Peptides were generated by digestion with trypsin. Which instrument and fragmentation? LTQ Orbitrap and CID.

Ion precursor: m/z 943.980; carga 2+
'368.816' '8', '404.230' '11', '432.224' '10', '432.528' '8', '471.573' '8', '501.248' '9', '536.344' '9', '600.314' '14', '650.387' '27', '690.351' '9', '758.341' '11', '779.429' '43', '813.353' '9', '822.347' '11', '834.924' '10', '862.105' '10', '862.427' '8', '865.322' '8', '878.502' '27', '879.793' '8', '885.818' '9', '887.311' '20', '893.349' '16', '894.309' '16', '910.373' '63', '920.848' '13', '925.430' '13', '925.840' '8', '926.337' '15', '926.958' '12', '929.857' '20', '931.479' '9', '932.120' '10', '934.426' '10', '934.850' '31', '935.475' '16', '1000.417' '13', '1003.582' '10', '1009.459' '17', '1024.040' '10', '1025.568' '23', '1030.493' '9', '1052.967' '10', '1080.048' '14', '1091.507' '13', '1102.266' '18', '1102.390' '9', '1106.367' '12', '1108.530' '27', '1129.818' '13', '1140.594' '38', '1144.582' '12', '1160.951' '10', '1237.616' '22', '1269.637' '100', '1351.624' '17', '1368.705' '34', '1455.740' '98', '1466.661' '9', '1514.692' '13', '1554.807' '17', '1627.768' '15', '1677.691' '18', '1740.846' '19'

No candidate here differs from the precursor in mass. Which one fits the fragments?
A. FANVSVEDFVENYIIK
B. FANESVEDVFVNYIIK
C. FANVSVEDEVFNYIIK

Candidate A, FANVSVEDFVENYIIK. Ion matches (b and y): 18 for A, 8 for B and 14 for C.

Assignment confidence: 99%
Identified fragments: y4 at 536.344, y5 +N at 650.387, y6 +E at 779.429, y7 +V at 878.502, y8 +F at 1025.568, y9 +D at 1140.594, y10 +E at 1269.637, y11 +V at 1368.705, y12 +S at 1455.740, y13 +V at 1554.807, y14^2 +N at 834.924, b4 at 432.224, b9 at 1009.459, b10 +V at 1108.530, b12 +EN at 1351.624, b13 +Y at 1514.692, b14 +I at 1627.768, b15 +I at 1740.846, b5-H2O at 501.248, b6-H2O at 600.314, b10-NH3 at 1091.507, a4 at 404.230, precursor-NH3^2 at 935.475